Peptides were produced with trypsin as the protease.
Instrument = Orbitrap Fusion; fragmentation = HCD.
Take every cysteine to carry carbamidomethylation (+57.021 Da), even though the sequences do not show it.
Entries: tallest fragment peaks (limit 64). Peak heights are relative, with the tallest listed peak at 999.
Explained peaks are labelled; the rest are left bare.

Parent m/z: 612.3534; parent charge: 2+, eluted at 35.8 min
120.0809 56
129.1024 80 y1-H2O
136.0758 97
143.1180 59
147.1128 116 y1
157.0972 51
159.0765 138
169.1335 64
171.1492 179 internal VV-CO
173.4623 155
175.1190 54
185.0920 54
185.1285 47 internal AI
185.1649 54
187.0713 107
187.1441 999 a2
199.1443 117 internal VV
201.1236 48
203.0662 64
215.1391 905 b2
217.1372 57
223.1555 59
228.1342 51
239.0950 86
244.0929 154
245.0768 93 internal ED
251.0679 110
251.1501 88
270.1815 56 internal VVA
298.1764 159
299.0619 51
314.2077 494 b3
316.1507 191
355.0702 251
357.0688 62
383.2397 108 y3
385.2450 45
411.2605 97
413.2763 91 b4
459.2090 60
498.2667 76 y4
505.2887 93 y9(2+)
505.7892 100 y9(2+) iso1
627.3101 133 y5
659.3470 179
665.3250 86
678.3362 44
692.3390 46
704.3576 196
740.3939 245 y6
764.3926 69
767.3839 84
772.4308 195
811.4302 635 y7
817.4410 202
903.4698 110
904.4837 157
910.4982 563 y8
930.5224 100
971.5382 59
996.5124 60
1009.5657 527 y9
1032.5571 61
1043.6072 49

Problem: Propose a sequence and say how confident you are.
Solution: TIVVAIEDHVK 99%

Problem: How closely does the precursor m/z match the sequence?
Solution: Referenced to the computed m/z of 612.3533, the error is +0.1 ppm.

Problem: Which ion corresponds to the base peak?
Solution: The peak at m/z 187.1441 is a2: the first 2 residues (TI), charge 1+, minus CO.

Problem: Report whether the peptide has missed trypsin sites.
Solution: Zero missed sites.

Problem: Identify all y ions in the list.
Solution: y1, y3, y4, y5, y6, y7, y8 and y9.